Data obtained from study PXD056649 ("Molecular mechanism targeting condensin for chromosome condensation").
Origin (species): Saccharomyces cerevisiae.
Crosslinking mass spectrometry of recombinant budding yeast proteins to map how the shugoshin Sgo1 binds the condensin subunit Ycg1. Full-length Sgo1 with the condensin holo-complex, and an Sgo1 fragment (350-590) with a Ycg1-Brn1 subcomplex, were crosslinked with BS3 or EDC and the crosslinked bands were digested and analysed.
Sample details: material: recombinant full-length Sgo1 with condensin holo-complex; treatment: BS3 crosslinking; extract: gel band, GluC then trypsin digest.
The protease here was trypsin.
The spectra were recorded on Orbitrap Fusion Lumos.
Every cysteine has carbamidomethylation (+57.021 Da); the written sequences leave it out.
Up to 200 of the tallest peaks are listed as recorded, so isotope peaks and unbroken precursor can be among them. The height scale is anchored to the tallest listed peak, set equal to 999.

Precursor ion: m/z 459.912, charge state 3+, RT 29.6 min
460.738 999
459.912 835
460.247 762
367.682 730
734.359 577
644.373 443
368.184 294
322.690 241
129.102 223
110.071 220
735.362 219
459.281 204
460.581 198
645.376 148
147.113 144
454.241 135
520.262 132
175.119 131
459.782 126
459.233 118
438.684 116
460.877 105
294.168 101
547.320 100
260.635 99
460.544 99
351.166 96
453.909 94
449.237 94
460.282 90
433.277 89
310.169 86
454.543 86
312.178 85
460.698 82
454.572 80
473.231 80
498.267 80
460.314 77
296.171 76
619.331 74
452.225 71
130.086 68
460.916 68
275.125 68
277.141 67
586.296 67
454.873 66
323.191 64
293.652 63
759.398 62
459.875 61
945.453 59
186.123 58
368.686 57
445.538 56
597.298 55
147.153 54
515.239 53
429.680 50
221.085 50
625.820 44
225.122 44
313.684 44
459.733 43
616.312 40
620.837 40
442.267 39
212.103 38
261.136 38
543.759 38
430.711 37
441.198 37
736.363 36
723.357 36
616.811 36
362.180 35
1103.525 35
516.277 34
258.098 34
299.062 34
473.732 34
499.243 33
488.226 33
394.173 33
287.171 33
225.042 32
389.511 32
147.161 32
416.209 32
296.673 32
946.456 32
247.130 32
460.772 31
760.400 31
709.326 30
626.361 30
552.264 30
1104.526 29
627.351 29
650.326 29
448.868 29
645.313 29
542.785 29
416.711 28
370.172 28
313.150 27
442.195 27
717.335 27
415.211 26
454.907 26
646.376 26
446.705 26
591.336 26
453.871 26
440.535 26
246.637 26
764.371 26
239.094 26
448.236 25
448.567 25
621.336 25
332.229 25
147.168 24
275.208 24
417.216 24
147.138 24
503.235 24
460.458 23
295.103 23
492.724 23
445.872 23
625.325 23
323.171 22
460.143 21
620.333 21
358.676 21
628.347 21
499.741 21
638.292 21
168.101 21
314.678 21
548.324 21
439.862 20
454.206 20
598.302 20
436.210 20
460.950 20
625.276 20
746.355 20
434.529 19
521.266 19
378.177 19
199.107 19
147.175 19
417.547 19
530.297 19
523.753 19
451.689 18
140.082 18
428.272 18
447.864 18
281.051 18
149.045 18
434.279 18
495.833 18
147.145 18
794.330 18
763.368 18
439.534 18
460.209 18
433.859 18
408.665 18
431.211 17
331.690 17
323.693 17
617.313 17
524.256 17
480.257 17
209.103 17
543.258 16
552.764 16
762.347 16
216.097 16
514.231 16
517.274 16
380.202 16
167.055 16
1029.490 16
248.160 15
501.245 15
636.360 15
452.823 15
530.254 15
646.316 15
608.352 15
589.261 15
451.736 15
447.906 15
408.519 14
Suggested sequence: HRPEVDPNTGKK
Posterior probability: 0.99
Also possible: n/a
PTMs: none | Formula: C58H96N20O19 | Matched intensity: 57% | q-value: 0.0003 | Taxon: Saccharomyces cerevisiae | Observed mass: 1376.714 Da | Order not fixed by the main ion series: P3-E4
Annotation: 147.113 y(1), 275.208 y(2), 332.229 y(3), 433.277 y(4), 547.320 y(5), 644.373 y(6), 322.690 y(6)²⁺, 759.398 y(7), 380.202 y(7)²⁺, 542.785 y(10)²⁺, 620.837 y(11)²⁺, 294.168 b(2), 520.262 b(4), 260.635 b(4)²⁺, 619.331 b(5), 310.169 b(5)²⁺, 734.359 b(6), 367.682 b(6)²⁺, 416.209 b(7)²⁺, 945.453 b(8), 473.231 b(8)²⁺, 523.753 b(9)²⁺, 1103.525 b(10), 552.264 b(10)²⁺, 616.312 b(11)²⁺, 129.102 y(1)-H2O, 130.086 y(1)-NH3, 530.297 y(5)-NH3, 626.361 y(6)-H2O, 627.351 y(6)-NH3, 313.684 y(6)-H2O²⁺, 277.141 b(2)-NH3, 503.235 b(4)-NH3, 717.335 b(6)-NH3, 358.676 b(6)-H2O²⁺, 515.239 b(9)-NH3²⁺, 543.258 b(10)-H2O²⁺, 591.336 a(5), 453.909 p-H2O³⁺, 454.241 p-NH3³⁺, 459.912 p³⁺, 186.123 int. GK, 212.103 int. PN, 216.097 int. NT, 287.171 int. TGK, 313.150 int. PNT, 370.172 int. PNTG, 441.198 int. PEVD, 498.267 int. PNTGK, 110.071 imm. H, 261.136 b(4)²⁺ isotope, 323.191 y(6)²⁺ isotope, 323.693 y(6)²⁺ 2nd isotope, 368.184 b(6)²⁺ isotope, 368.686 b(6)²⁺ 2nd isotope, 416.711 b(7)²⁺ isotope, 417.216 b(7)²⁺ 2nd isotope, 434.279 y(4) isotope, 454.572 p-NH3³⁺ isotope, 454.907 p-NH3³⁺ 2nd isotope, 460.247 p³⁺ isotope, 473.732 b(8)²⁺ isotope, 521.266 b(4) isotope, 524.256 b(9)²⁺ isotope, 548.324 y(5) isotope, 552.764 b(10)²⁺ isotope, 616.811 b(11)²⁺ isotope, 617.313 b(11)²⁺ 2nd isotope, 620.333 b(5) isotope, 621.336 y(11)²⁺ isotope, 645.376 y(6) isotope, 646.376 y(6) 2nd isotope, 735.362 b(6) isotope, 736.363 b(6) 2nd isotope, 760.400 y(7) isotope, 946.456 b(8) isotope, 1104.526 b(10) isotope